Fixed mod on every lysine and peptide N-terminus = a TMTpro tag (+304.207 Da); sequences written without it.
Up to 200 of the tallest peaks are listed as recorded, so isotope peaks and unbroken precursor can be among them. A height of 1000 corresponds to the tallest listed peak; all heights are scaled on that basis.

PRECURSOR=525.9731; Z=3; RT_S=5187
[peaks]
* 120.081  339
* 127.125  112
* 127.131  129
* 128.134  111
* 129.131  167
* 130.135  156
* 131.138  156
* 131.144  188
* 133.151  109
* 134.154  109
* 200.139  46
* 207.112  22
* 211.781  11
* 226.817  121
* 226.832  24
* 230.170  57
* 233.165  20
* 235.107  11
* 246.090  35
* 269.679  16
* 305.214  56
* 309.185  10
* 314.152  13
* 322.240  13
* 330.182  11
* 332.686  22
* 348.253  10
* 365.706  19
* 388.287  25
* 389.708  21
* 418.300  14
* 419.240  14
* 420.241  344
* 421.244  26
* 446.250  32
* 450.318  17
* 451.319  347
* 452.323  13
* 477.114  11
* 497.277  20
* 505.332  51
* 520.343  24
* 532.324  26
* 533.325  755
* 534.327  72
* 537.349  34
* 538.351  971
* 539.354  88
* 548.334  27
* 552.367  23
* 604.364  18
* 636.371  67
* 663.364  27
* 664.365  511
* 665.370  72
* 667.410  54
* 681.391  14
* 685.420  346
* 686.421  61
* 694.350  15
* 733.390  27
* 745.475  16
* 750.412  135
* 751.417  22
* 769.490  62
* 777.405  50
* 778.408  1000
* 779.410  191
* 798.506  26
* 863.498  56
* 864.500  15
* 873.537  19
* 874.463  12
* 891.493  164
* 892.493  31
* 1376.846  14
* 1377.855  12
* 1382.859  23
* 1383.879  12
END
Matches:
* DLMNLFSK - 99%
Modifications: only the fixed ones
Elemental formula: C59[13C]14H120N12[15N]4O19S
Theoretical neutral mass: 1574.8987 Da
Intensity explained: 88%
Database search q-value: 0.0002
Protein match: Transporter (Bd2546, Q6MK65)
Residues: 127-134
Protein's organism: Bdellovibrio bacteriovorus
Stretches of unproven order: none
What each peak is: 120.081 = imm F | 127.125 = reporter ion | 127.131 = reporter ion | 128.134 = reporter ion | 129.131 = reporter ion | 130.135 = reporter ion | 131.138 = reporter ion | 131.144 = reporter ion | 133.151 = reporter ion | 134.154 = reporter ion | 207.112 = int FS-CO | 235.107 = int FS | 246.090 = int MN | 269.679 = y2^2 | 305.214 = intact tag | 420.241 = b1 | 421.244 = b1 M+1 | 451.319 = y1 | 452.323 = y1 M+1 | 505.332 = a2 | 520.343 = y2-H2O | 533.325 = b2 | 534.327 = b2 M+1 | 538.351 = y2 | 539.354 = y2 M+1 | 636.371 = a3 | 664.365 = b3 | 665.370 = b3 M+1 | 667.410 = y3-H2O | 685.420 = y3 | 686.421 = y3 M+1 | 750.412 = a4 | 751.417 = a4 M+1 | 778.408 = b4 | 779.410 = b4 M+1 | 798.506 = y4 | 863.498 = a5 | 864.500 = a5 M+1 | 874.463 = b5-NH3 | 891.493 = b5 | 892.493 = b5 M+1

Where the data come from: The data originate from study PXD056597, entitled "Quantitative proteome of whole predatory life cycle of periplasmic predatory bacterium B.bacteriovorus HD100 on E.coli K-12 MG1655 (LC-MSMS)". The sample analysed here came from Bdellovibrio bacteriovorus HD100. Protease used: trypsin. Recorded on Orbitrap Fusion Lumos.